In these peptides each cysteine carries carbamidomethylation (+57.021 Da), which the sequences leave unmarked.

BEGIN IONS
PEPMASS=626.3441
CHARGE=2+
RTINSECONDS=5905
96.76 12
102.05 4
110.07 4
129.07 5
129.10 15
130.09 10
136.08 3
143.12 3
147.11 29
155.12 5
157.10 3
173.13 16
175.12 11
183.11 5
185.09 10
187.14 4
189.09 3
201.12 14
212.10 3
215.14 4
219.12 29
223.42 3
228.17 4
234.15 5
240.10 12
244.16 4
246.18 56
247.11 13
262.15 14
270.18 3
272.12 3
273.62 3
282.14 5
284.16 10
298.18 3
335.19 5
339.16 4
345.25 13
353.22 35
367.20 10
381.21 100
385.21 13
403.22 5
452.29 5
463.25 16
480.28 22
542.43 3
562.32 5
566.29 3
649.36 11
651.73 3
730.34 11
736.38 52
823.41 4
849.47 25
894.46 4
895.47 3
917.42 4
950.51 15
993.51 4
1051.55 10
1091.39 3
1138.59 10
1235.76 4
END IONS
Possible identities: {"ISTTISSVGATSK": 0.99}
PTMs: none
Elemental formula: C52H94N14O21
Mass error: +1.5 ppm
Intensity explained: 37%
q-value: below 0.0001
From protein: C2H2-type domain-containing protein (TRIADDRAFT_52848, B3RMI1)
Residues: 270-282
Observed mass: 1250.674 Da
Order taken from the database: G9-A10
Peak assignments:
* 129.10 = y1-18
* 130.09 = y1-17
* 147.11 = y1
* 173.13 = a2
* 183.11 = b2-18
* 201.12 = b2
* 234.15 = y2
* 284.16 = b3-18
* 335.19 = y3
* 385.21 = b4-18
* 403.22 = b4
* 463.25 = y5
* 562.32 = y6
* 649.36 = y7
* 736.38 = y8
* 849.47 = y9
* 950.51 = y10
* 1051.55 = y11
* 1138.59 = y12

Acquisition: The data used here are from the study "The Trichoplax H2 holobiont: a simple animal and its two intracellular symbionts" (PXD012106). The sample originates from Trichoplax sp. H2. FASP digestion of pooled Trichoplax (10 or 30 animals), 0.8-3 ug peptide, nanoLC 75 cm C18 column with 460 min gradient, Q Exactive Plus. Sample details: material: whole animals. Peptides were generated by digestion with trypsin. How were the ions fragmented? By HCD.